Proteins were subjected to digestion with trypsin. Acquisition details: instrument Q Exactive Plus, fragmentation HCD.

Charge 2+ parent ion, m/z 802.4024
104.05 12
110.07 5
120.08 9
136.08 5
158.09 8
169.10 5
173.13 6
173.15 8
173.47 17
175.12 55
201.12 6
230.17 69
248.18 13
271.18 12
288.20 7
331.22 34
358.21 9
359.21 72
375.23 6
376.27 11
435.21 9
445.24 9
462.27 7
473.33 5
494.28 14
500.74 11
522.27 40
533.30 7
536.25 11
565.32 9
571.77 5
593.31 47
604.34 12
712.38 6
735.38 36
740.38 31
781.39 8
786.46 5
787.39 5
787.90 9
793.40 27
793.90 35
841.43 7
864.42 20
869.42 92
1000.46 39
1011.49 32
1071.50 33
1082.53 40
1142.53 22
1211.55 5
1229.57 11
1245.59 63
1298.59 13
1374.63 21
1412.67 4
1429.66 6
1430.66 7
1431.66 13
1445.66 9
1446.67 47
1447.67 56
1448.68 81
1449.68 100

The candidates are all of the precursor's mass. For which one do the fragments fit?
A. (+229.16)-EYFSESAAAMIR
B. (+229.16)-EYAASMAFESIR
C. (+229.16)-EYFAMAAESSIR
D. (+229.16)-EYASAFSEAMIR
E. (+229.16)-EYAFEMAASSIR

Result: E, (+229.16)-EYAFEMAASSIR. b and y ion matches: 6 for A, 10 for B, 12 for C, 8 for D and 20 for E.

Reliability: near certain, 99%
Assigned peaks: M immonium = 104.05, F immonium = 120.08, Y immonium = 136.08, y1-NH3 = 158.09, internal SI-CO = 173.13, y1 = 175.12, internal SI = 201.12, whole tag = 230.17, y2-NH3 = 271.18, y2 = 288.20, a1 = 331.22, y3-NH3 = 358.21, b1 = 359.21, y3 = 375.23, y4-NH3 = 445.24, y4 = 462.27, a2 = 494.28, b2 = 522.27, y5 = 533.30, a3 = 565.32, b3 = 593.31, y6 = 604.34, a4 = 712.38, y7 = 735.38, b4 = 740.38, parent-H2O^2 = 793.40, parent-H2O^2 M+1 = 793.90, a5 = 841.43, y8 = 864.42, b5 = 869.42, b6 = 1000.46, y9 = 1011.49, b7 = 1071.50, y10 = 1082.53, b8 = 1142.53, b9-H2O = 1211.55, b9 = 1229.57, y11 = 1245.59, b10-H2O = 1298.59